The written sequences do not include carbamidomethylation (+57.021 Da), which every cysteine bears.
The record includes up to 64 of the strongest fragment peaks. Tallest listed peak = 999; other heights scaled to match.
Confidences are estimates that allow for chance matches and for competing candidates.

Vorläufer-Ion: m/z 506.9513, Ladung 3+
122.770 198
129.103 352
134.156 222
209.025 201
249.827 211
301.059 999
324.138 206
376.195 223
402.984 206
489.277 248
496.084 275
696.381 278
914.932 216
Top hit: KSGRPYVEIIGSGR [low]
Assigned peaks:
122.770 198 <?>
129.103 352 <?>
134.156 222 <?>
209.025 201 <?>
249.827 211 <?>
301.059 999 <?>
324.138 206 <?>
376.195 223 <y4>
402.984 206 <?>
489.277 248 <y5>
496.084 275 <?>
696.381 278 <?>
914.932 216 <?>

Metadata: Taxonomy: Nitrososphaera viennensis EN76. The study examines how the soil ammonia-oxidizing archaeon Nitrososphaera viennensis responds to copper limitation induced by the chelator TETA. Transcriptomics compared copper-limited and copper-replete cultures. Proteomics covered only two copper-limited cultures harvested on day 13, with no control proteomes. Sample conditions: strain: EN76; material: cells; treatment: copper limitation (TETA chelator); time: 13 days; extract: TRIzol protein extract. Digestion of the proteins employed trypsin. Data were collected on Q Exactive Plus. The peak lists were processed by MaxQuant, which moves fragments of known charge to their 1+ m/z.